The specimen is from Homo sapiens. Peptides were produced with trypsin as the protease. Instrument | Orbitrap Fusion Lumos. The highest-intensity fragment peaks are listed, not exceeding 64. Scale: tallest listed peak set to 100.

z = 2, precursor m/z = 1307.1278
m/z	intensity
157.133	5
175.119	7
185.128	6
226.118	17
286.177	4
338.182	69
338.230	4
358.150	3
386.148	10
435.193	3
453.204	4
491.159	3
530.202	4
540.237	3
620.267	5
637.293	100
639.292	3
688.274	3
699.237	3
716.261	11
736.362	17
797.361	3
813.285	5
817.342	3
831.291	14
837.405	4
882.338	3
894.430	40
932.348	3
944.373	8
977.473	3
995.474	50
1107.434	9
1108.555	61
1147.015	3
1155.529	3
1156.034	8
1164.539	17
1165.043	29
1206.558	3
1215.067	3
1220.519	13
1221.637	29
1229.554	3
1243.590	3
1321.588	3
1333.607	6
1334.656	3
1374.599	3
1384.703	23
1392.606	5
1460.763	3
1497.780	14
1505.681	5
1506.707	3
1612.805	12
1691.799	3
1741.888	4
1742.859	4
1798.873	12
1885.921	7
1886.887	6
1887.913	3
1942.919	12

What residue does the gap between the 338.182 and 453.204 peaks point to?
That is a gap of 115.022, so it matches aspartate (D) (residue mass 115.027).

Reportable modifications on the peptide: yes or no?
Yes; carbamidomethylation on C6.

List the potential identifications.
  ALTPQC(+57.02)GSGEDLYILTGTVPSDYR | 99%

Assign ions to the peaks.
175.119 [y1], 338.182 [y2], 453.204 [y3], 540.237 [y4], 637.293 [y5], 736.362 [y6], 837.405 [y7], 894.430 [y8], 995.474 [y9], 1108.555 [y10], 1221.637 [y11], 1384.703 [y12], 1497.780 [y13], 1612.805 [y14], 1741.888 [y15], 1798.873 [y16], 1885.921 [y17], 1942.919 [y18], 1164.539 [y21++], 1215.067 [y22++], 185.128 [b2], 286.177 [b3], 1229.554 [b12], 1392.606 [b13], 1505.681 [b14], 435.193 [y3-H2O], 620.267 [y5-NH3], 977.473 [y9-H2O], 1155.529 [y21-H2O++], 1156.034 [y21-NH3++], 1206.558 [y22-NH3++], 797.361 [b8-H2O], 1374.599 [b13-H2O], 157.133 [a2], 226.118 [internal-PQ], 386.148 [internal-PQC(+57.02)], 530.202 [internal-PQC(+57.02)GS], 1165.043 [y21++ 13C]